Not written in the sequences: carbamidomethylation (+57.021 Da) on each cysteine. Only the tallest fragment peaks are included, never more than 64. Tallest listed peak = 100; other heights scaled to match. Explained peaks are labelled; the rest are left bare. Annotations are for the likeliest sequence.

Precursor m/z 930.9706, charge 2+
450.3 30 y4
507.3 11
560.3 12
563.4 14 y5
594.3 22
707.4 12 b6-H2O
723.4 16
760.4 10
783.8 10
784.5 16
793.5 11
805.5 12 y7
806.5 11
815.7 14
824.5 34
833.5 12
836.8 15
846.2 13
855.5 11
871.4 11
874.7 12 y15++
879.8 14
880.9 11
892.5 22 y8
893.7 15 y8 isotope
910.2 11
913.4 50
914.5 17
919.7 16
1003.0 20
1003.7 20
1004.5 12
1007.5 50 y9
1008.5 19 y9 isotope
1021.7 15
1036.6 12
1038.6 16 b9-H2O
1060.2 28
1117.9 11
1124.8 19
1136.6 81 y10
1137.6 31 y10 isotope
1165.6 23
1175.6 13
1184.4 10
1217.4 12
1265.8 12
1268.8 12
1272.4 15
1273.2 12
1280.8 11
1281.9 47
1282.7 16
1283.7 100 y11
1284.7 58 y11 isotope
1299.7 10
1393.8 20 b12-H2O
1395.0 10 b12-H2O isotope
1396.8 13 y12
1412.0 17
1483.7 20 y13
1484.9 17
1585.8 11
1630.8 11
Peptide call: LYTSLFEDSEIITMAK (prob. 0.99)
Modifications: none
Calculated mass: 1859.9227 Da
Intensity explained: 42%
From protein: Uncharacterized protein (NWMN_1118, A0A0H3KFY3)
Position in protein: 22-37
Taxon: Staphylococcus aureus
Measured neutral mass: 1859.927 Da

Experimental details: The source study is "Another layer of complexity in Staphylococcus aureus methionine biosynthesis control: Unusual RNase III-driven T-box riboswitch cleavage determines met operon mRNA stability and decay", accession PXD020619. Sample from Staphylococcus aureus subsp. aureus str. Newman. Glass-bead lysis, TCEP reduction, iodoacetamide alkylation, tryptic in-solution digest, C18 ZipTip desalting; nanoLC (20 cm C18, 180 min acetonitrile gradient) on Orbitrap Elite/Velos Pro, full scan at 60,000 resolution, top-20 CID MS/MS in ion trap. Proteins were cut into peptides with trypsin. Fragmentation mode: CID. The fragment scans are low resolution (about ±0.5 m/z).